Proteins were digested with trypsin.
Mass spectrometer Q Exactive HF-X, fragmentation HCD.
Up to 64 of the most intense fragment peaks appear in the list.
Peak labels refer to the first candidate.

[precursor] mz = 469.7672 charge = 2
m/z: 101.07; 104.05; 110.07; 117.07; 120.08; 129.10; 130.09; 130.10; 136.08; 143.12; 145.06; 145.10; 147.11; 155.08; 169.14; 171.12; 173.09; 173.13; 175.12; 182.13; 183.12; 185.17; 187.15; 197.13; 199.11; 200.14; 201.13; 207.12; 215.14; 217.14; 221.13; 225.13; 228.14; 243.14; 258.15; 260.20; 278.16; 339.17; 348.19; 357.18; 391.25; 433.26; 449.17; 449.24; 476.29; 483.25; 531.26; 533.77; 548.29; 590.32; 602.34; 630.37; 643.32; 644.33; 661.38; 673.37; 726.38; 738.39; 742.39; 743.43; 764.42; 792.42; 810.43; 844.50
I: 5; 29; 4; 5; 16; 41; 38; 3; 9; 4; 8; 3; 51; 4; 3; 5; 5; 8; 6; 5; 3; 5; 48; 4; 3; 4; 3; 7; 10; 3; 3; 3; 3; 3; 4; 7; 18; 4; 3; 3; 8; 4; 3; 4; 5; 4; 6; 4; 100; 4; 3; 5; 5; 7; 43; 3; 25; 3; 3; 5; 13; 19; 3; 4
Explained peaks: 147.11 -> y1 | 278.16 -> y2 | 391.25 -> y3 | 433.26 -> b3 | 548.29 -> b4 | 661.38 -> b5 | 792.42 -> b6 | 129.10 -> y1-H2O | 130.09 -> y1-NH3 | 531.26 -> b4-NH3 | 764.42 -> a6 | 104.05 -> M immonium | 136.08 -> Y immonium
Likeliest peptide: RLYDIMK
Confidence: fairly confident, 90%
Modifications: none
Elemental formula: C42H71N11O11S
Error: +15.2 ppm
Matched intensity: 56%
Cleavages seen: 4 of 6
Measured neutral mass: 937.520 Da
Order not fixed by the main ion series: R1-Y3